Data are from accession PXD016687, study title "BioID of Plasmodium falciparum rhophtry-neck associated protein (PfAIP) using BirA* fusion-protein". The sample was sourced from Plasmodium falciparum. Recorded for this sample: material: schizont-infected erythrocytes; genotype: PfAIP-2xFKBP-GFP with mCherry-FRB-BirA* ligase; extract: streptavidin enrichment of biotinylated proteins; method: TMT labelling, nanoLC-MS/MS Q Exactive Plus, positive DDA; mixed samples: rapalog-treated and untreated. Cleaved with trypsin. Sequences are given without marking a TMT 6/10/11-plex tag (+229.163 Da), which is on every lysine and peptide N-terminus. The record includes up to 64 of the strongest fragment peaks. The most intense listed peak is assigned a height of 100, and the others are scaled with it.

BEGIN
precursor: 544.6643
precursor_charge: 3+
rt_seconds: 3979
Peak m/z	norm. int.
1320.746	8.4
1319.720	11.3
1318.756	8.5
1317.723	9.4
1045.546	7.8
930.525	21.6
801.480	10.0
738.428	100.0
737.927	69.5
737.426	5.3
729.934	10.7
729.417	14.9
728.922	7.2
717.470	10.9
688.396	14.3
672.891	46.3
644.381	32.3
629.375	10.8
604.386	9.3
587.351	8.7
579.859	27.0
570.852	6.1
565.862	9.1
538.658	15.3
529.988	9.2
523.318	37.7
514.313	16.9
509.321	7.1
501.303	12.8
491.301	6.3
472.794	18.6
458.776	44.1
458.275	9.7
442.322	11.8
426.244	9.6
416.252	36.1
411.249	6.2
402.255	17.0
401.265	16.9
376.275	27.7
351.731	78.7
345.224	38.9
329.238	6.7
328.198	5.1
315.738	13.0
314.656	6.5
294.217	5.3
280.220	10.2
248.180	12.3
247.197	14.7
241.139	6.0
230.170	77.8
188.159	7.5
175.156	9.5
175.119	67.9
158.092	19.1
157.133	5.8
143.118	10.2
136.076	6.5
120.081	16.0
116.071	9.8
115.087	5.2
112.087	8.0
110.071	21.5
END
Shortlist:
1. KDELTLEGIR 0.99
Modifications: only the fixed ones
Molecular formula: C66[13C]8H128N16[15N]2O22
Calculated monoisotopic mass: 1630.9660 Da
Bond coverage: 9 of 9
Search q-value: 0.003
Observed mass: 1630.971 Da
Peaks accounted for: imm R-NH3 (112.09), y1-NH3 (158.09), y1 (175.12), cleaved tag (230.17), b1^2 (294.22), y3-NH3 (328.20), y3 (345.22), b2^2 (351.73), b3^2 (416.25), b4^2 (472.79), b5-H2O^2 (514.31), b5^2 (523.32), precursor-H2O^3 (538.66), b6-H2O^2 (570.85), b6^2 (579.86), y5 (587.35), b7^2 (644.38), b8^2 (672.89), y6 (688.40), y7 (801.48), y8 (930.53), y9 (1045.55)